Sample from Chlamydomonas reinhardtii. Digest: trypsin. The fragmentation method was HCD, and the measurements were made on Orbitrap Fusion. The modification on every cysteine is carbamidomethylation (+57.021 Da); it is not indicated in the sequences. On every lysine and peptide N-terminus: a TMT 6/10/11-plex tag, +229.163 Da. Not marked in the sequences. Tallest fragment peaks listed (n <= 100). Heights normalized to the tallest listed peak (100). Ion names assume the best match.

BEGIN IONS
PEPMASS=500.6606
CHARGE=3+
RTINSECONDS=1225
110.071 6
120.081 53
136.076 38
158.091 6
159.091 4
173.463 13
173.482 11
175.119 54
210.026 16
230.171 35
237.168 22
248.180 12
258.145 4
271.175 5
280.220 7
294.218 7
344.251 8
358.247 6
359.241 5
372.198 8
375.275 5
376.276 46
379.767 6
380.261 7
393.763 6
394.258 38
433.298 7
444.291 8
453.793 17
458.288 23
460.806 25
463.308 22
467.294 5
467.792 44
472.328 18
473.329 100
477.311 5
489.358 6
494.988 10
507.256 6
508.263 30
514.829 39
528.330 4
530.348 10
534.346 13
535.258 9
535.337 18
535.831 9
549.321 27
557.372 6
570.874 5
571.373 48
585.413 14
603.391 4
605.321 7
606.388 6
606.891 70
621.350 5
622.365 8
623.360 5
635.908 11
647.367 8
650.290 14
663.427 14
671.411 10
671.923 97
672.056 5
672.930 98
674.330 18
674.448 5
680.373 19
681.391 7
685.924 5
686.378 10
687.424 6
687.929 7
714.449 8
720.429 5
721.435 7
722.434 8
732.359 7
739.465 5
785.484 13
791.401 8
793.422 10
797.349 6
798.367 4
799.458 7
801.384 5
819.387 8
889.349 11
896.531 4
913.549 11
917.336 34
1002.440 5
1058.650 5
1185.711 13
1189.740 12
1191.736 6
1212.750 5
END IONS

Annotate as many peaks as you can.
175.119 y1+, 359.241 y3+, 472.328 y4+, 585.413 y5+, 714.449 y6+, 785.484 y7+, 913.549 y8+, 294.218 b1++, 358.247 b2++, 393.763 b3++, 458.288 b4++, 514.829 b5++, 571.373 b6++, 606.891 b7++, 663.427 b8++, 158.091 y1-NH3+, 271.175 y2-NH3+, 896.531 y8-NH3+, 494.988 p-NH3+++, 230.171 cleaved tag

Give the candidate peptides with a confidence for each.
KQAELLAIR 99%

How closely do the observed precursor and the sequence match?
The theoretical m/z is 500.6606, which gives an error of -0.1 ppm.

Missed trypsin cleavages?
The count is 1, after K1.

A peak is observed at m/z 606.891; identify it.
m/z 606.891 = b7++; the first 7 residues (KQAELLA), charge 2+.

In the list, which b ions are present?
b1, b2, b3, b4, b5, b6, b7 and b8.